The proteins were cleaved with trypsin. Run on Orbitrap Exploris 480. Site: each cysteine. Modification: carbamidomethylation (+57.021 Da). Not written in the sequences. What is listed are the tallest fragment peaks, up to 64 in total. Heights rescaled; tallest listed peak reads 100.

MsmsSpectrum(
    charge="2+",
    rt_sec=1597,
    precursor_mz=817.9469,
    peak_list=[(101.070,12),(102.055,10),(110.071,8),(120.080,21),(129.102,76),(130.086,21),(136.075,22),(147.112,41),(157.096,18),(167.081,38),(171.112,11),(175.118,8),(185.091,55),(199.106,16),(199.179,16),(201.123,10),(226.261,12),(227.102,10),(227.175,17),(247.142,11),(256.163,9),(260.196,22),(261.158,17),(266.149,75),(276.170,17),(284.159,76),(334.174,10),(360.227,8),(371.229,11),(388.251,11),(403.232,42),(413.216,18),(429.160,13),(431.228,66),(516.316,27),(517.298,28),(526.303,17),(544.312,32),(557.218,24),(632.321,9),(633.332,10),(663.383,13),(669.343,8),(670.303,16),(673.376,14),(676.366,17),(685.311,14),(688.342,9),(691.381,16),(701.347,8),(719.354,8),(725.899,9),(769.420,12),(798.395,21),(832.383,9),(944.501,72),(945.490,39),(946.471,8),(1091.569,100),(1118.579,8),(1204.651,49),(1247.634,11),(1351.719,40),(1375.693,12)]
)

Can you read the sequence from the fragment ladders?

Since the precursor at m/z 817.9469 has charge 2+, its neutral mass is 1633.879 Da.

y series, reading in from the C-terminus, initial value water plus a proton (19.018):
y1 147.112: +128.094 = K
y2 260.196: +113.084 = L/I
y3 388.251: +128.055 = Q
y4 517.298: +129.047 = E
y5 632.321: +115.023 = D
y6 719.354: +87.033 = S
y8 944.501: +225.147 = a gap consistent with K + P
y9 1091.569: +147.068 = F
y10 1204.651: +113.082 = L/I
y11 1351.719: +147.068 = F
Gap from the last y ion to MH+: 283.17 = an unassigned stretch

b ions: N-terminus first, starting mass one proton (1.007):
b2 185.091: +184.084 = a gap consistent with P + S
b3 284.159: +99.068 = V
b4 431.228: +147.069 = F
b5 544.312: +113.084 = L/I
b6 691.381: +147.069 = F
b ion 1118.579: +427.198 = an unassigned stretch
b ion 1247.634: +129.055 = E
b ion 1375.693: +128.059 = Q
Going from the last b ion to the whole peptide (MH+ minus water): 241.18 = a gap consistent with K + L/I

Reading, N- to C-terminus: [184.084 Da]VFLF[225.147 Da]SDEQLK (unresolved stretches are given as masses). Leu and Ile weigh the same, so both are written L.

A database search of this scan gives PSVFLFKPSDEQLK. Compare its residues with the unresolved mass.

PS weighs 184.085, for the gap of 184.084.
KP weighs 225.148, for the gap of 225.147.
Its calculated mass is 1633.872 Da, and the precursor gives 1633.879.

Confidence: secure
Annotated peaks:
101.070  Imm-Q
102.055  Imm-E
120.080  Imm-F
129.102  y1-H2O
130.086  y1-NH3
147.112  y1
157.096  a2
167.081  b2-H2O
185.091  b2
247.142  internal VF
256.163  a3
260.196  y2
261.158  internal FL
266.149  b3-H2O
276.170  internal FK
284.159  b3
334.174  internal SVF
360.227  internal VFL
371.229  y3-NH3
388.251  y3
403.232  a4
413.216  b4-H2O
429.160  internal PSDE
431.228  b4
516.316  a5
517.298  y4
526.303  b5-H2O
544.312  b5
557.218  internal PSDEQ
632.321  y5
663.383  a6
670.303  internal PSDEQL
673.376  b6-H2O
676.366  y11++
688.342  b12++
691.381  b6
701.347  y6-H2O
719.354  y6
725.899  y12++
769.420  y13++
798.395  y7-H2O
944.501  y8
1091.569  y9
1118.579  b10
1204.651  y10
1247.634  b11
1351.719  y11
1375.693  b12